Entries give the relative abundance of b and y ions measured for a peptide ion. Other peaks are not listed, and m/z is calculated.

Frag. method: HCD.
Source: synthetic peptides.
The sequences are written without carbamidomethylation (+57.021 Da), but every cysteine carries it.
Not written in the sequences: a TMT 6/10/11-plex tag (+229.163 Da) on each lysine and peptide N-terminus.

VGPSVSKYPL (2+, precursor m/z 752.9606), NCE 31
Mz = 229.155 | rel_int = 0.08 | assignment = y2
Mz = 329.239 | rel_int = 0.39 | assignment = b1
Mz = 386.260 | rel_int = 0.17 | assignment = b2
Mz = 392.218 | rel_int = 0.02 | assignment = y3
Mz = 557.355 | rel_int = 0.32 | assignment = b7++
Mz = 570.345 | rel_int = 0.03 | assignment = b4
Mz = 588.845 | rel_int = 0.02 | assignment = y9++
Mz = 638.887 | rel_int = 1.00 | assignment = b8++
Mz = 669.413 | rel_int = 0.07 | assignment = b5
Mz = 687.413 | rel_int = 0.03 | assignment = b9++
Mz = 749.476 | rel_int = 0.04 | assignment = y4
Mz = 756.445 | rel_int = 0.03 | assignment = b6
Mz = 836.508 | rel_int = 0.10 | assignment = y5
Mz = 935.576 | rel_int = 0.02 | assignment = y6
Mz = 1022.608 | rel_int = 0.01 | assignment = y7
Mz = 1113.703 | rel_int = 0.02 | assignment = b7
Mz = 1119.661 | rel_int = 0.12 | assignment = y8
Mz = 1176.683 | rel_int = 0.23 | assignment = y9
Mz = 1276.767 | rel_int = 0.05 | assignment = b8

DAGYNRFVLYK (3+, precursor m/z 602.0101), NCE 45
Mz = 345.197 | rel_int = 0.79 | assignment = b1
Mz = 376.276 | rel_int = 0.91 | assignment = y1
Mz = 416.234 | rel_int = 0.35 | assignment = b2
Mz = 453.735 | rel_int = 0.32 | assignment = b6++
Mz = 473.256 | rel_int = 1.00 | assignment = b3
Mz = 527.269 | rel_int = 0.06 | assignment = b7++
Mz = 539.339 | rel_int = 0.73 | assignment = y2
Mz = 576.804 | rel_int = 0.10 | assignment = b8++
Mz = 633.346 | rel_int = 0.06 | assignment = b9++
Mz = 636.319 | rel_int = 0.42 | assignment = b4
Mz = 652.423 | rel_int = 0.43 | assignment = y3
Mz = 694.898 | rel_int = 0.02 | assignment = y9++
Mz = 714.877 | rel_int = 0.03 | assignment = b10++
Mz = 730.417 | rel_int = 0.16 | assignment = y10++
Mz = 750.362 | rel_int = 0.22 | assignment = b5
Mz = 751.492 | rel_int = 0.16 | assignment = y4
Mz = 898.560 | rel_int = 0.09 | assignment = y5

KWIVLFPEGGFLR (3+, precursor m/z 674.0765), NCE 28
Mz = 175.119 | rel_int = 0.12 | assignment = y1
Mz = 288.203 | rel_int = 0.02 | assignment = y2
Mz = 294.218 | rel_int = 0.06 | assignment = b1++
Mz = 387.257 | rel_int = 0.12 | assignment = b2++
Mz = 388.208 | rel_int = 0.20 | assignment = y7++
Mz = 443.799 | rel_int = 0.57 | assignment = b3++
Mz = 461.743 | rel_int = 0.07 | assignment = y8++
Mz = 493.334 | rel_int = 0.61 | assignment = b4++
Mz = 549.314 | rel_int = 0.17 | assignment = y5
Mz = 549.876 | rel_int = 0.86 | assignment = b5++
Mz = 587.428 | rel_int = 0.02 | assignment = b1
Mz = 623.410 | rel_int = 1.00 | assignment = b6++
Mz = 678.357 | rel_int = 0.05 | assignment = y6
Mz = 736.458 | rel_int = 0.19 | assignment = b8++
Mz = 775.410 | rel_int = 0.62 | assignment = y7
Mz = 793.479 | rel_int = 0.07 | assignment = b10++
Mz = 867.013 | rel_int = 0.08 | assignment = b11++
Mz = 922.478 | rel_int = 0.20 | assignment = y8
Mz = 985.660 | rel_int = 0.02 | assignment = b4
Mz = 1035.562 | rel_int = 0.17 | assignment = y9
Mz = 1098.744 | rel_int = 0.03 | assignment = b5
Mz = 1134.631 | rel_int = 0.13 | assignment = y10
Mz = 1245.812 | rel_int = 0.05 | assignment = b6